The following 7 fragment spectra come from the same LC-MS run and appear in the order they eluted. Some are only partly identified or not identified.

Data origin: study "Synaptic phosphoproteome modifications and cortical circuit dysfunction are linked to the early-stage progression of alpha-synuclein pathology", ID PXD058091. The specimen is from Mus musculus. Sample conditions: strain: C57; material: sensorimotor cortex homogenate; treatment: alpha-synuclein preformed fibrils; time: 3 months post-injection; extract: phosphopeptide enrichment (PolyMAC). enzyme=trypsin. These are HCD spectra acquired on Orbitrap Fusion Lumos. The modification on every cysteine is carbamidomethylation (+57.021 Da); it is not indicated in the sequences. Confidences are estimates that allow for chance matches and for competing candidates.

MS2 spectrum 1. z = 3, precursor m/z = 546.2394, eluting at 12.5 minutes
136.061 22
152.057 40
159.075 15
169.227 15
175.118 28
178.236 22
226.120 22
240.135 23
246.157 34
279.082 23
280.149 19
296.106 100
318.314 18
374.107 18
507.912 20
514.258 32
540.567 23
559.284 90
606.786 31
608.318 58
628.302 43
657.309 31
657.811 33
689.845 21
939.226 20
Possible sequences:
- CYTTEKKS[+79.9663]PSEAR 98%
Peak identities:
175.12	y1
246.16	y2
559.28	y5
280.15	y5 2+
606.79	y10 2+
657.31	y11 2+
628.30	y6-H3PO4
608.32	y11-H3PO4 2+
689.85	y12-H3PO4 2+
296.11	a2
540.57	precursor-NH3 3+
657.81	y11 2+ isotope

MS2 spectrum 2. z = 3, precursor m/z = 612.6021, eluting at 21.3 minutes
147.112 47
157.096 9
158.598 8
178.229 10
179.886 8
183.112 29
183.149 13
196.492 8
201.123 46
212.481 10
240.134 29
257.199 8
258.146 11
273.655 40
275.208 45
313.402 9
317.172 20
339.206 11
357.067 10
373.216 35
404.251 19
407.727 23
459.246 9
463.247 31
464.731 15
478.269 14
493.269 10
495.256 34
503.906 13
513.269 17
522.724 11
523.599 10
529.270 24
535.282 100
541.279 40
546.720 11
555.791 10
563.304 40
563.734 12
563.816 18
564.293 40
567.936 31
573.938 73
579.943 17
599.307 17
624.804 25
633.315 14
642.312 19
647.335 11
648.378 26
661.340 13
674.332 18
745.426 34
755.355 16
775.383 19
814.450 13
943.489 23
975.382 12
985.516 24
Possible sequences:
- EVKSS[+79.9663]PSES[+79.9663]PLMEKK 70%
- EVKS[+79.9663]SPSES[+79.9663]PLMEKK 30%
Positional isomers that this scan does not fully resolve.
Peak identities, taking the likeliest candidate:
147.11	y1
275.21	y2
404.25	y3
535.28	y4
648.38	y5
745.43	y6
373.22	y6 2+
814.45	y7-H3PO4
407.73	y7-H3PO4 2+
943.49	y8-H3PO4
564.29	y10-H3PO4 2+
755.36	y13-H3PO4 2+
339.21	b3-H2O
513.27	b5-H3PO4
201.12	a2
579.94	precursor-H3PO4 3+

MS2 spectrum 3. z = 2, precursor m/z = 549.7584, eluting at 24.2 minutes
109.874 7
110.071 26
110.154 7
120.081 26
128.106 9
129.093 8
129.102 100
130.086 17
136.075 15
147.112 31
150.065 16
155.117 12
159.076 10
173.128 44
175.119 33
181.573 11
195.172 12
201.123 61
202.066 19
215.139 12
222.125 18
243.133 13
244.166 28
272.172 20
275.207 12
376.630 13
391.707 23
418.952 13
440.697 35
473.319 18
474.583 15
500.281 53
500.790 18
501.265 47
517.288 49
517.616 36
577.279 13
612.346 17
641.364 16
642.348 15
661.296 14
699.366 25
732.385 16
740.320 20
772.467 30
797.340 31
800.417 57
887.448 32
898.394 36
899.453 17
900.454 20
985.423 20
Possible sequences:
- LSTGSELS[+79.9663]PK 85%
- LSTGS[+79.9663]ELSPK 10%
Positional isomers that this scan does not fully resolve.
Peak identities, taking the likeliest candidate:
147.11	y1
244.17	y2
740.32	y6
797.34	y7
898.39	y8
985.42	y9
201.12	b2
129.10	y1-H2O
130.09	y1-NH3
642.35	y6-H3PO4
699.37	y7-H3PO4
800.42	y8-H3PO4
440.70	y8-H2O 2+
887.45	y9-H3PO4
173.13	a2

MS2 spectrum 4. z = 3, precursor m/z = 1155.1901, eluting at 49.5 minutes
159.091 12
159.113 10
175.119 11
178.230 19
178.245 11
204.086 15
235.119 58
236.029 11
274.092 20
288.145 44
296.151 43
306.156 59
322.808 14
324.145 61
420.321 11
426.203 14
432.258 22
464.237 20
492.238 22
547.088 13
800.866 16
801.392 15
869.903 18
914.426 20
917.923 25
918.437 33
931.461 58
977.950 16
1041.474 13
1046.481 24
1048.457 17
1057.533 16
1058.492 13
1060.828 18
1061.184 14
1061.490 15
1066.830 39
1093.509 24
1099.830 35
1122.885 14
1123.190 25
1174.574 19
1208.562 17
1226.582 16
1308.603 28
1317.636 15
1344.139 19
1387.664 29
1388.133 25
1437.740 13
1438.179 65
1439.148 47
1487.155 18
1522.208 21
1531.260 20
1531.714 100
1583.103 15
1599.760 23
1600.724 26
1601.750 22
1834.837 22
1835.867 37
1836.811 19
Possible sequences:
- APHWTSASLTEAAAHPHS[+79.9663]PEMKDQGGAGEGLSR 85%
Peak identities:
175.12	y1
432.26	y4
931.46	y10
1046.48	y11
1174.57	y12
306.16	b3
492.24	b4
1531.71	b15
914.43	y10-NH3
1600.72	y16-H3PO4
800.87	y16-H3PO4 2+
288.15	b3-H2O
1834.84	b18-H3PO4
917.92	b18-H3PO4 2+
464.24	a4
159.09	immonium W

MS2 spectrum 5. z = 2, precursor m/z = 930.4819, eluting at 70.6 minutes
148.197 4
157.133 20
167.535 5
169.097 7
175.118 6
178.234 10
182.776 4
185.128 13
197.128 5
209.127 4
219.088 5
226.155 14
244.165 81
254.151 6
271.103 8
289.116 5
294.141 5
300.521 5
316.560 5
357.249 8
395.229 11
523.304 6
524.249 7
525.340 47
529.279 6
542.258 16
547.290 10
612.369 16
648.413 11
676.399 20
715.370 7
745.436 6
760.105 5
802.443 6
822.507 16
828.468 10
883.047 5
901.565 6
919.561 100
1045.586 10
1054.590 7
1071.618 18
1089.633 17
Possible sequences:
- ALSSGGSITS[+79.9663]PPLSPALPK 75%
- ALSSGGSIT[+79.9663]SPPLSPALPK 10%
Positional isomers that this scan does not fully resolve.
Peak identities, taking the likeliest candidate:
244.17	y2
357.25	y3
525.34	y5
612.37	y6
822.51	y8
919.56	y9
185.13	b2
226.16	y2-H2O
1089.63	y11-H3PO4
254.15	b3-H2O
542.26	b7-H2O
157.13	a2
169.10	internal-PA
289.12	internal-SSGG
395.23	internal-PPLS

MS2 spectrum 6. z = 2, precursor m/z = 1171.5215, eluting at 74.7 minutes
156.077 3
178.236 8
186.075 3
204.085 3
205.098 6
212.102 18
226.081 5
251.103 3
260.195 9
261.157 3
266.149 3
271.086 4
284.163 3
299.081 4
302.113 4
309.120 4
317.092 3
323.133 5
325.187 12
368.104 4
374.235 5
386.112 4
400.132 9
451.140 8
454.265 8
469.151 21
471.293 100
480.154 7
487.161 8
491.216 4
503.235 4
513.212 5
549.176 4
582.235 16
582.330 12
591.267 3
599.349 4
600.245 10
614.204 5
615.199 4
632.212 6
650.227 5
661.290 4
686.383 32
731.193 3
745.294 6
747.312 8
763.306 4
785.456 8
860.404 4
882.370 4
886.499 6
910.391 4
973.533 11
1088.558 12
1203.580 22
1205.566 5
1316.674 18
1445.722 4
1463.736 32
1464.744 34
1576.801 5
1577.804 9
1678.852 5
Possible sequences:
- YSS[+79.9663]CSTIFLDDSTVSQPNLK 65%
- YSSCS[+79.9663]TIFLDDSTVSQPNLK 20%
- YSSCST[+79.9663]IFLDDSTVSQPNLK 5%
- YS[+79.9663]SCSTIFLDDSTVSQPNLK 5%
Positional isomers that this scan does not fully resolve.
Peak identities, taking the likeliest candidate:
260.20	y2
374.24	y3
471.29	y4
599.35	y5
686.38	y6
785.46	y7
886.50	y8
973.53	y9
1088.56	y10
1203.58	y11
1316.67	y12
1463.74	y13
1576.80	y14
251.10	b2
454.27	y4-NH3
582.33	y5-NH3
1445.72	y13-H2O
480.15	b4-H3PO4
212.10	internal-PN
325.19	internal-PNL
491.22	internal-FLDD
1464.74	y13 isotope
1577.80	y14 isotope

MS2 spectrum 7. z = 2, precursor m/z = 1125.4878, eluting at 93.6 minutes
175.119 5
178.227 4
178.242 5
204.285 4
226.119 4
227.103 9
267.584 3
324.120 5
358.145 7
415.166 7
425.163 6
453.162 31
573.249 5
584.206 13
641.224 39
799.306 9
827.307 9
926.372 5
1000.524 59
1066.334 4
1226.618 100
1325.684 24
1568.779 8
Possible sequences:
- [+42.0106]-S[+79.9663]DPEMGWVPEPPAMTLGASR 90%
Peak identities:
175.12	y1
1000.52	y10
1226.62	y12
1325.68	y13
1568.78	y15
324.12	b3-H3PO4
453.16	b4-H3PO4
584.21	b5-H3PO4
641.22	b6-H3PO4
827.31	b7-H3PO4
926.37	b8-H3PO4
227.10	internal-PE
358.15	internal-PEM
415.17	internal-PEMG